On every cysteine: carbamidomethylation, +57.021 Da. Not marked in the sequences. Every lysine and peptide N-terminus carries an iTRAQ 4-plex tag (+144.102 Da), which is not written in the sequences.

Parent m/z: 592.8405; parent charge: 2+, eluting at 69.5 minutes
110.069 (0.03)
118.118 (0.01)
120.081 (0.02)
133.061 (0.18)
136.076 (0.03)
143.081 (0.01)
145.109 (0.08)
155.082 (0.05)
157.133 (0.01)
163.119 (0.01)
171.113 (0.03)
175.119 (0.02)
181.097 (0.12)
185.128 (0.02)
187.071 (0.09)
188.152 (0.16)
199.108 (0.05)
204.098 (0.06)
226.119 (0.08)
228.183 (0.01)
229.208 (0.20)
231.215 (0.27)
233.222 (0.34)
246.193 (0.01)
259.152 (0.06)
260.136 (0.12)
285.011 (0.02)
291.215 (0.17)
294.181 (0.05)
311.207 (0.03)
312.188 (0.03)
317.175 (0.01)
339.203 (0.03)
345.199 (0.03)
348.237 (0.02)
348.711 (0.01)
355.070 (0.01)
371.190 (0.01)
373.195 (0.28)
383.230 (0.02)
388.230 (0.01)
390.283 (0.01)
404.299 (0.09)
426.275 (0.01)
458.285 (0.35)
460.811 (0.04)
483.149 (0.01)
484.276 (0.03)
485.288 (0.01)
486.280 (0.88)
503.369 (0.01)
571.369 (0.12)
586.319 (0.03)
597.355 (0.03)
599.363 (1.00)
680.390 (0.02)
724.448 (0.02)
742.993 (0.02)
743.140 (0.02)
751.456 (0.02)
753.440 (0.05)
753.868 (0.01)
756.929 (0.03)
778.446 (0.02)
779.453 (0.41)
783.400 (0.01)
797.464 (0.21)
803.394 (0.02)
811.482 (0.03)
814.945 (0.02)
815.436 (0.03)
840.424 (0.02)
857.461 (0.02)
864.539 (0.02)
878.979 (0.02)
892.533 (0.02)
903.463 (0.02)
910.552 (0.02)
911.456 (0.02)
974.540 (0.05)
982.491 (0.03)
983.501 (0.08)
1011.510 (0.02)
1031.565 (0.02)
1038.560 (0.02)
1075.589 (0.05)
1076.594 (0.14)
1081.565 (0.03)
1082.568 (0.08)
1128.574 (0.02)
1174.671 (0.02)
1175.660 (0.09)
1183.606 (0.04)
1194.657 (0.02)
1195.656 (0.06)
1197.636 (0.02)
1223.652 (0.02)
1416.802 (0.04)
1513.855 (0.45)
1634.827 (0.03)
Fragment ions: y1 +N at 133.06 | y2 +A at 204.10 | y6 at 586.32 | b1 +N at 259.15 | b2 +N at 373.20 | b3 +L at 486.28 | b4 +L at 599.36 | b6 +PT at 797.46 | b7 +L at 910.55 | y2-NH3 at 187.07 | y4-NH3 at 371.19 | b6-H2O at 779.45 | b7-H2O at 892.53 | a2 at 345.20 | a3 at 458.29 | a4 at 571.37 | internal AA at 143.08 | internal LA-CO at 157.13 | internal PT-CO at 171.11 | internal PT-H2O at 181.10 | internal LA at 185.13 | internal PT at 199.11 | internal PTLA at 383.23 | cleaved tag at 145.11
Potential peptides: {"NNLLPTLAAN": 0.99}
Monoisotopic mass: 1183.6683 Da; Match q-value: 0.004; Precursor neutral mass: 1183.666 Da; Peptide ends: one end was not made by the enzyme; Residues whose order the peaks leave open: P5-T6

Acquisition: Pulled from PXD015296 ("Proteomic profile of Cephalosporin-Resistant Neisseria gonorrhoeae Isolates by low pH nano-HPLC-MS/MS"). Origin (species): Neisseria gonorrhoeae. The study compares the whole-cell proteomes of three extended-spectrum cephalosporin-resistant Neisseria gonorrhoeae clinical isolates with the susceptible reference strain ATCC 49226 to explore resistance mechanisms. All four strains were labelled with iTRAQ 4plex, mixed, and fractionated by high-pH reversed-phase chromatography before low-pH nano-LC-MS/MS. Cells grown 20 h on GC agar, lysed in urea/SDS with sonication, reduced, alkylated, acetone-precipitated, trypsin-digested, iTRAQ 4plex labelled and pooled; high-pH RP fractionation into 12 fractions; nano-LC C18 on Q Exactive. The sample: material: cells; medium: GC agar; time: 20 h growth; extract: whole-cell lysate, tryptic peptides; itraq channels: reference strain ATCC 49226 (114) and three cephalosporin-resistant clinical isolates (115, 116, 117). Enzymatic digestion was performed using trypsin. The mass spectrometer used for acquisition was Q Exactive.